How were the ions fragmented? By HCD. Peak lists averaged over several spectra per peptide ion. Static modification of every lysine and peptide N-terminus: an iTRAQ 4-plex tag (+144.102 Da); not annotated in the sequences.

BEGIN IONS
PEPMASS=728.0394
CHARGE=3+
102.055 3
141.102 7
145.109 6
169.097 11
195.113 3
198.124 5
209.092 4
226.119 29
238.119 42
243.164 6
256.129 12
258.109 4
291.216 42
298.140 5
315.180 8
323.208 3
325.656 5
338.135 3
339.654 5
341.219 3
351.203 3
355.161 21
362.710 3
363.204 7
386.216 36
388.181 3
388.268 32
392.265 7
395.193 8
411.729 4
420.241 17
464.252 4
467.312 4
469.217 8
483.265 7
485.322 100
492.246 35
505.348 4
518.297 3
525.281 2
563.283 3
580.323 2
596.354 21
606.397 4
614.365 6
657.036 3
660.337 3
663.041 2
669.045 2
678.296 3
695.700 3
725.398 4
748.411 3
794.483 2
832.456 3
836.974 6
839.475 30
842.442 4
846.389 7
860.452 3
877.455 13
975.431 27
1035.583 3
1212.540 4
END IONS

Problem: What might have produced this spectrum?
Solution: SAT[Phospho]PPPAEPASLPQEPPK, very strong

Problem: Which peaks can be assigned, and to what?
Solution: 291.216 y1, 388.268 y2, 485.322 y3, 243.164 y3^2, 614.365 y4, 839.475 y6, 420.241 y6^2, 678.296 b5, 846.389 b7, 975.431 b8, 467.312 y3-H2O, 596.354 y4-H2O, 725.398 y5-NH3, 362.710 y5-H2O^2, 363.204 y5-NH3^2, 411.729 y6-NH3^2, 386.216 b3-H3PO4, 483.265 b4-H3PO4, 580.323 b5-H3PO4, 748.411 b7-H3PO4, 877.455 b8-H3PO4, 1212.540 b11-H2O, 141.102 int(PA-CO), 169.097 int(PA), 195.113 int(PP), 198.124 int(PQ-CO), 226.119 int(PQ), 238.119 int(PAS-H2O), 256.129 int(PAS), 258.109 int(QE), 298.140 int(PAE), 355.161 int(PQE), 395.193 int(PPAE), 492.246 int(PPPAE), 563.283 int(PPAEPA), 102.055 immonium E, 145.109 tag ion

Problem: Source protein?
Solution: Ras GTPase-activating protein-binding protein 2 (G3bp2, P97379), residues 225 to 242.

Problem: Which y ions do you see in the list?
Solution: y1, y2, y3, y4 and y6.

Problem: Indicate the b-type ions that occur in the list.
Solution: b5, b7 and b8.

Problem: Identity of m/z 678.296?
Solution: At m/z 678.296: b5, corresponding to the first 5 residues (SATPP), charge 1+.